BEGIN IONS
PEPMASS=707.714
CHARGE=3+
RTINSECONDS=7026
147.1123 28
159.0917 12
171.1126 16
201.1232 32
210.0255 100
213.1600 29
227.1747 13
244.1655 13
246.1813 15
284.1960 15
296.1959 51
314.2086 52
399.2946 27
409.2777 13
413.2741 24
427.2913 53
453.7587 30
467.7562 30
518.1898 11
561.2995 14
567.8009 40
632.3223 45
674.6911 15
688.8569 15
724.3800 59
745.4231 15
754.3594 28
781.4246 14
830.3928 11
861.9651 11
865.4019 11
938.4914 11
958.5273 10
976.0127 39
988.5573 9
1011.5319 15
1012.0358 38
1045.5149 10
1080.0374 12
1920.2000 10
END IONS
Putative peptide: VADLIREHAEEIAIWEVK - 0.99
Calculated monoisotopic mass: 2120.1266 Da | Bonds covered: 11 of 17 | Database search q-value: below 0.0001 | From protein: Aldehyde dehydrogenase domain-containing protein (alh-12, Q7Z1Q3) | Location: 80-97 | Taxon: Caenorhabditis elegans | Observed mass: 2120.120 Da
Ion assignments: 147.1123 y1; 159.0917 imm. W; 171.1126 b2; 246.1813 y2; 467.7562 b8(2+); 561.2995 y4; 567.8009 b10(2+); 632.3223 b11(2+); 674.6911 y17(3+); 688.8569 b12(2+); 724.3800 b13(2+); 745.4231 y6; 861.9651 y14(2+); 938.4914 b16(2+); 976.0127 y16(2+); 1011.5319 y17(2+)

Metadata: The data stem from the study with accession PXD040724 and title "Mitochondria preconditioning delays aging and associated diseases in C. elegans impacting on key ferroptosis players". Sample: Caenorhabditis elegans. About 4000 worms per sample lysed with a TissueLyser II, in-solution tryptic digestion, micro-SPE clean-up, LC-MS/MS on a Q Exactive. Experimental condition: material: whole worms; extract: tryptic digest of worm lysate. The digest was prepared with trypsin. Run on Q Exactive.